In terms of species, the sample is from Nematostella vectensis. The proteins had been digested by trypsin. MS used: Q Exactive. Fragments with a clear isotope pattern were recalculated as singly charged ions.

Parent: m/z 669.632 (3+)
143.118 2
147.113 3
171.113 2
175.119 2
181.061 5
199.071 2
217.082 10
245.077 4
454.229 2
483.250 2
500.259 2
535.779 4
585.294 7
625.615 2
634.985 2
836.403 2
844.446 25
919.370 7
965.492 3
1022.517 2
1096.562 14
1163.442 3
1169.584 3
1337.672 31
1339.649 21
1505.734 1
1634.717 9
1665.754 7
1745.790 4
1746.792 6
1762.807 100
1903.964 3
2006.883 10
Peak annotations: 147.11 y1 +K, 844.45 y7, 1505.73 y12, 1665.75 y13 +C(cam), 1762.81 y14 +P, 245.08 b2 +DE, 1163.44 b9, 1745.79 y14-17, 217.08 a2, 2006.88 precursor, 1746.79 y14-17 isotope
Sequence: DEPC(cam)ENFRDVRPNAC(cam)K (80%)